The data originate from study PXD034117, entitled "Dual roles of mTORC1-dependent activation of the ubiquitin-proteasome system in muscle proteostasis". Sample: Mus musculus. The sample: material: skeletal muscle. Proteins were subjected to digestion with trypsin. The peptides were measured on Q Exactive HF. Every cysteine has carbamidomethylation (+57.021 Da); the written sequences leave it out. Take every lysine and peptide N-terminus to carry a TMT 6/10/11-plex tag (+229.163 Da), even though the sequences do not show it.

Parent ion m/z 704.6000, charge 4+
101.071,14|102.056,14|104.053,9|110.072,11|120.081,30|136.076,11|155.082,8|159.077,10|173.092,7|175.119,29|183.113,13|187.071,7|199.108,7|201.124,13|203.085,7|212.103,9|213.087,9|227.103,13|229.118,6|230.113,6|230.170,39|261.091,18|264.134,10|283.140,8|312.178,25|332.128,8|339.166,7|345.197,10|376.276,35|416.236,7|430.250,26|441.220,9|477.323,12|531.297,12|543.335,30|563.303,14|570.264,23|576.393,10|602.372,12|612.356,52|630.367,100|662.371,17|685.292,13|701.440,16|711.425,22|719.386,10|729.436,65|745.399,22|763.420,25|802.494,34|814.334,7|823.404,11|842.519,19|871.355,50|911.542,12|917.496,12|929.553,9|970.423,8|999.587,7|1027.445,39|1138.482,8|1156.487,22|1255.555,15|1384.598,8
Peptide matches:
* AELSVLSAQTAMEVEGVGEDEEHR - very strong
Mods: only the fixed ones
Bonds covered: 18 of 23
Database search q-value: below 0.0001
Protein: Striated muscle-specific serine/threonine-protein kinase (Speg, Q62407)
Species: Mus musculus
Peaks accounted for: 175.119 = y1 +R | 312.178 = y2 +H | 441.220 = y3 +E | 570.264 = y4 +E | 685.292 = y5 +D | 814.334 = y6 +E | 871.355 = y7 +G | 970.423 = y8 +V | 1027.445 = y9 +G | 1156.487 = y10 +E | 1255.555 = y11 +V | 1384.598 = y12 +E | 430.250 = b2 +AE | 543.335 = b3 +L | 630.367 = b4 +S | 729.436 = b5 +V | 842.519 = b6 +L | 929.553 = b7 +S | 1138.482 = y10-H2O | 612.356 = b4-H2O | 711.425 = b5-H2O | 911.542 = b7-H2O | 602.372 = a4 | 701.440 = a5 | 155.082 = internal TA-H2O | 159.077 = internal SA | 173.092 = internal TA | 183.113 = internal LS-H2O | 187.071 = internal EG | 201.124 = internal LS | 203.085 = internal AM | 212.103 = internal QT-H2O | 229.118 = internal EV | 230.113 = internal QT | 261.091 = internal ME | 332.128 = internal AME | 101.071 = imm Q | 102.056 = imm E | 104.053 = imm M | 110.072 = imm H | 230.170 = intact tag